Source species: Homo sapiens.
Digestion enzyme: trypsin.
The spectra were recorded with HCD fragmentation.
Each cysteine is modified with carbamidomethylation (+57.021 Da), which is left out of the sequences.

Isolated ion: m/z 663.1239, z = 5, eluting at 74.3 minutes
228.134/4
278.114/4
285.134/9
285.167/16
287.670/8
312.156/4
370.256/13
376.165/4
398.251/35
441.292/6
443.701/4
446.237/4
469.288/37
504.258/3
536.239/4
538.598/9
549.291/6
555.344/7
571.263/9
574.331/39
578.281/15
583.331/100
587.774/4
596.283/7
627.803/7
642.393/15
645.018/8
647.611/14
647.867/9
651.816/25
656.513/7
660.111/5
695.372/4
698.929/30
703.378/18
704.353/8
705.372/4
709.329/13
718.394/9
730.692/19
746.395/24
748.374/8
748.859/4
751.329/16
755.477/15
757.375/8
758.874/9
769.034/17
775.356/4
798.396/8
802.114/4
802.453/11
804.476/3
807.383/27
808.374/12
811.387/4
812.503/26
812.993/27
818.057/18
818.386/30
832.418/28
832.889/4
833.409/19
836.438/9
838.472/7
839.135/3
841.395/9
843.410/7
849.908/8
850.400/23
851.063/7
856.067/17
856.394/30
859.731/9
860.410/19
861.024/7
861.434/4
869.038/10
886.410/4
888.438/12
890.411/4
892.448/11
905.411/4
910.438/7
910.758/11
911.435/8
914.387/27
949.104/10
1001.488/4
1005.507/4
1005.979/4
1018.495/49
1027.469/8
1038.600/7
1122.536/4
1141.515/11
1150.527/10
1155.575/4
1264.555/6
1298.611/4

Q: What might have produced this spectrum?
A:
1) RQLANYNFDFRSWPVDFHWEEPSSRK (firm)

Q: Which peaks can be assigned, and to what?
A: 278.114: internal NY; 285.134: internal FH; 285.167: b2; 287.670: y5^2; 312.156: internal PVD; 370.256: a3; 398.251: b3; 441.292: a4; 469.288: b4; 504.258: b8^2; 538.598: y13^3; 574.331: y5; 578.281: y9^2; 583.331: b5; 596.283: internal PVDFH; 651.816: y10^2; 703.378: y6; 704.353: b11-H2O^2; 709.329: y11^2; 730.692: y17^3; 746.395: b6; 758.874: y12^2; 769.034: y18^3; 798.396: y13-H2O^2; 807.383: y13^2; 818.057: y19^3; 818.386: y19^3+i; 832.418: y7; 841.395: b13-NH3^2; 843.410: b7-NH3; 849.908: b13^2; 856.067: y20^3; 856.394: y20^3+i; 1018.495: y8; 1122.536: b9

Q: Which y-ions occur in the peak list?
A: y5, y6, y7, y8, y9, y10, y11, y12, y13, y17, y18, y19 and y20.

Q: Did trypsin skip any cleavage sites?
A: 3, C-terminal to R1, R11 and R25.

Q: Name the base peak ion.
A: That's b5 at m/z 583.331, in other words the first 5 residues (RQLAN), charge 1+.